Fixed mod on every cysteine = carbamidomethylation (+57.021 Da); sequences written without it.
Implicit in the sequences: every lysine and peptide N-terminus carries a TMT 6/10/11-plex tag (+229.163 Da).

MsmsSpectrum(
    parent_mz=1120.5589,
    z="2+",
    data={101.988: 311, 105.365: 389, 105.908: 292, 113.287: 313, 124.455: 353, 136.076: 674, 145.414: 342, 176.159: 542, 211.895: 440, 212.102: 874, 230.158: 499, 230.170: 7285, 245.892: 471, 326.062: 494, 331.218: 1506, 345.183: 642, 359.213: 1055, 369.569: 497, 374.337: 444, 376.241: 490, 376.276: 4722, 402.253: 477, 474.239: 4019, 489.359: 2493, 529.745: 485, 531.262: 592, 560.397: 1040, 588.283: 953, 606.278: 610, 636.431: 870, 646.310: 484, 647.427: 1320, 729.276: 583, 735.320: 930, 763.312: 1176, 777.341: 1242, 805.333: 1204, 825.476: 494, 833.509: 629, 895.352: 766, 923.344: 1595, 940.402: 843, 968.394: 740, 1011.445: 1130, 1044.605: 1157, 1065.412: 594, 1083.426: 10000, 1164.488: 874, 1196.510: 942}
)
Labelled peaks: 376.276: y(1); 489.359: y(2); 560.397: y(3); 647.427: y(4); 833.509: y(5); 1044.605: y(7); 359.213: b(1); 474.239: b(2); 531.262: b(3); 588.283: b(4); 805.333: b(6); 968.394: b(7); 1083.426: b(8); 1196.510: b(9); 1065.412: b(8)-H2O; 331.218: a(1); 777.341: a(6); 940.402: a(7); 212.102: internal PN; 136.076: Y immonium; 230.170: tag ion
Peptide call: EDGGGCYDIPNWSALK
Confidence: 99%
Other possibilities: nothing close
Modified residues: only the fixed ones
Explained intensity: 72%
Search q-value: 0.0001
Species: Homo sapiens
Measured neutral mass: 2239.103 Da
Residues whose order the peaks leave open: G5-C6, P10-N11

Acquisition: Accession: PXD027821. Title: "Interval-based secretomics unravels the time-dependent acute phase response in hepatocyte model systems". The material is from Homo sapiens. The study measures time-resolved protein secretion of the hepatocyte cell lines HepG2 and HepaRG after acute-phase stimulation with IL1b or IL6, using short serum-free collection windows over several days. It also tests ADAM and matrix metalloprotease inhibitors, such as TAPI-0, for their effect on cell surface shedding. Samples were multiplexed with TMT labels. Conditions of this sample: material: secretome (cell culture supernatant). The sample was digested using trypsin. Source instrument: Q Exactive.